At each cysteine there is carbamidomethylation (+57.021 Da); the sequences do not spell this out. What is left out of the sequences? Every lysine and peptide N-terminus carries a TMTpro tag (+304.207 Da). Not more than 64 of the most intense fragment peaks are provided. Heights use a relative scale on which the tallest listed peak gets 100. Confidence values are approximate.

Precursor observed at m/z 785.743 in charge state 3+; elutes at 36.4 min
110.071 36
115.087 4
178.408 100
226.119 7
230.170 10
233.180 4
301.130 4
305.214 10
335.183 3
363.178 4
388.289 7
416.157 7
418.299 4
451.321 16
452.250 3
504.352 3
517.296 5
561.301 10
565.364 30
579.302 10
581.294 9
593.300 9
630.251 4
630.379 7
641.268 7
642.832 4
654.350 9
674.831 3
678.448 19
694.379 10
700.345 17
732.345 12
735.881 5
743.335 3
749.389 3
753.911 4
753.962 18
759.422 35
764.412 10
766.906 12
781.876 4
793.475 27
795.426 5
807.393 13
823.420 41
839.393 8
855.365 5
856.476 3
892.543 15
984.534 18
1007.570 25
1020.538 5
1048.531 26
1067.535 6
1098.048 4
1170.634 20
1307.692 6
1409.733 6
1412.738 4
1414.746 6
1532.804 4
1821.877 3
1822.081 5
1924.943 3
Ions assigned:
  110.071 immonium H
  226.119 int PQ
  301.130 int HY
  305.214 intact tag
  363.178 int PQH
  416.157 int HYD
  451.321 y1
  452.250 b1
  517.296 b2-CH4SO
  565.364 y2
  581.294 b2
  593.300 b7++
  630.379 b3-CH4SO
  641.268 int PQHYD
  654.350 y8++
  674.831 b8++
  678.448 y3
  694.379 b3
  732.345 b9++
  759.422 b4-CH4SO
  764.412 precursor-CH4SO+++
  766.906 y10++
  781.876 b10++
  793.475 y4
  795.426 a4
  823.420 b4
  839.393 b11++
  856.476 b5-CH4SO
  892.543 y5
  984.534 b6-CH4SO
  1007.570 y6
  1020.538 a6
  1048.531 b6
  1170.634 y7
  1307.692 y8
  1532.804 y10
Possible identities: {"M(ox)ELEPQHYDVDINK": "99%"}
Chemical formula: C91[13C]14H165N21[15N]4O33S | Theoretical neutral mass: 2354.2073 Da | Bonds covered: 12 of 13 | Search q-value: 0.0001 | Protein: Pleckstrin homology domain-containing family A member 6 (PLEKHA6, Q9Y2H5) | Residues: 903-916 | Protein's organism: Homo sapiens

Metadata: The biological material was derived from Homo sapiens. Digest: trypsin. Instrument: Orbitrap Fusion Lumos; fragmentation: HCD.